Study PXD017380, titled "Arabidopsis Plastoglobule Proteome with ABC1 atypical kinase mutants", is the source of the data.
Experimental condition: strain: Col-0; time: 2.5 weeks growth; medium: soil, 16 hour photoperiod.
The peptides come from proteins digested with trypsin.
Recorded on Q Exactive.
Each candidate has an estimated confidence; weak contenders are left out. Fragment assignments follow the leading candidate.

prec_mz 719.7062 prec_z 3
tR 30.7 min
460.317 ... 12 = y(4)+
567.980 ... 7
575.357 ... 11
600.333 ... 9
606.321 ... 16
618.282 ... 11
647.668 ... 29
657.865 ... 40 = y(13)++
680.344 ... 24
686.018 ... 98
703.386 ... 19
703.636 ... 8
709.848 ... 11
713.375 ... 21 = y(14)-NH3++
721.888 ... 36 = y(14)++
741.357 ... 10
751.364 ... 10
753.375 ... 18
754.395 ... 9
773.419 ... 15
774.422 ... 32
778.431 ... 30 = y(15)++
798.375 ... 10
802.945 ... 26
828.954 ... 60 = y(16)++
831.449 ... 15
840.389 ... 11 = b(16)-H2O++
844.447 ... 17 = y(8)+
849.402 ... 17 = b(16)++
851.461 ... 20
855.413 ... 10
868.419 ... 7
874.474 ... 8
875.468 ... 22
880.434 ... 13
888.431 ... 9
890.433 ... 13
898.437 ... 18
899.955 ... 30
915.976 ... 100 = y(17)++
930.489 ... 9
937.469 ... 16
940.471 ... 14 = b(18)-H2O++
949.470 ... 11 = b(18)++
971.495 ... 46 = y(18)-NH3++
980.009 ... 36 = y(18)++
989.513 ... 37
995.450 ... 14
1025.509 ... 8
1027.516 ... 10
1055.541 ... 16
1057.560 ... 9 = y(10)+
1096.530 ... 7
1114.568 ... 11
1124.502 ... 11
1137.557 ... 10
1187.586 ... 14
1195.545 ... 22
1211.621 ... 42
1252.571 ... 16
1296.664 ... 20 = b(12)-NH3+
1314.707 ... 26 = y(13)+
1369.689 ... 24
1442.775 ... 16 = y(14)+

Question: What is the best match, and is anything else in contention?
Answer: TPQC(+71.04)TIQGSIGRPGDDTVLK
Estimated confidence: fairly high, 90%
Close rivals: n/a

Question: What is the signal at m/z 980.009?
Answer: m/z 980.009 corresponds to y(18)++, i.e. the last 18 residues (QCTIQGSIGRPGDDTVLK), charge 2+.